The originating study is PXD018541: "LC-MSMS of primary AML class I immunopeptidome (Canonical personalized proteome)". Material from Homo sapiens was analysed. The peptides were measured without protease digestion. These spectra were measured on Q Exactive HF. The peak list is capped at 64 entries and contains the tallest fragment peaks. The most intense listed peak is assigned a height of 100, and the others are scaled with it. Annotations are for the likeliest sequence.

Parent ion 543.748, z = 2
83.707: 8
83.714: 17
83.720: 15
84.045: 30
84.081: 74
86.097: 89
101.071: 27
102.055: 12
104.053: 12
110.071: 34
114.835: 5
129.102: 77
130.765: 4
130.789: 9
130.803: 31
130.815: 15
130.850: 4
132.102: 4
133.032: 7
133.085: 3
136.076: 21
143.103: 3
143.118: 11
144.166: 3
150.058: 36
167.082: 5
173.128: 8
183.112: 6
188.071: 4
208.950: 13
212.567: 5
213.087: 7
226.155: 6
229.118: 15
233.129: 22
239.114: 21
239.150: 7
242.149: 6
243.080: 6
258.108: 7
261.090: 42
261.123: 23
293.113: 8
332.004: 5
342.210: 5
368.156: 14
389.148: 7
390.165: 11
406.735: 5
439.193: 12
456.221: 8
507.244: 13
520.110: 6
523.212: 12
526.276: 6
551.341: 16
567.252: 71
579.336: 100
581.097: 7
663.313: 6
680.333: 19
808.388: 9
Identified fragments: 150.058 y1; 239.114 b2; 368.156 b3; 439.193 b4; 567.252 b5; 680.333 b6; 808.388 b7; 261.090 y2-H2O; 389.148 y3-H2O; 663.313 b6-NH3; 84.045 imm E-H2O; 86.097 imm L/I; 101.071 imm Q; 102.055 imm E; 104.053 imm M; 110.071 imm H
Top candidate: THEAQIQEM
Estimated confidence: 99%
Formula: C44H71N13O17S
Share of listed intensity explained: 40%
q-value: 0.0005
Protein match: Myosin-9 (MYH9, P35579)
Position in protein: 1182-1190
Protein's organism: Homo sapiens